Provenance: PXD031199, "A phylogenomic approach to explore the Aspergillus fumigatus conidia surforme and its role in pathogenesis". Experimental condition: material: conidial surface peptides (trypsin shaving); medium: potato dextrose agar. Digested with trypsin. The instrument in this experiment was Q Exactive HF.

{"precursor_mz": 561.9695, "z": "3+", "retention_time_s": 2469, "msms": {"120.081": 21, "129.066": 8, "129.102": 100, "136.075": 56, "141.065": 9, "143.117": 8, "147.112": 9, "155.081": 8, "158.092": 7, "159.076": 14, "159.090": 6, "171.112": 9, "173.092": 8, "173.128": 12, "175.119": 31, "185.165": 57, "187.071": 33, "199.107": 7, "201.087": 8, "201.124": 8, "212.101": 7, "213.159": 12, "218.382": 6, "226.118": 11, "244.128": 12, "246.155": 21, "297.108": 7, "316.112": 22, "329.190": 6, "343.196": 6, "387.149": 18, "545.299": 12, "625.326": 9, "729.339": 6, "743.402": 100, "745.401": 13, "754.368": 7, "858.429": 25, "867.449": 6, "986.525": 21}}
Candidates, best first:
#1 VLGEEAVKDPTAVEAR 90%
PTMs: none
Cleavages seen: 7 of 15
Residues whose order the peaks leave open: V1-L2, G3-V7, P10-T11, A12-E14
Peak annotations: 175.119 (y1) | 246.155 (y2) | 545.299 (y5) | 743.402 (y7) | 858.429 (y8) | 986.525 (y9) | 213.159 (b2) | 158.092 (y1-NH3) | 185.165 (a2) | 316.112 (int. GEE) | 343.196 (int. VKD) | 387.149 (int. GEEA)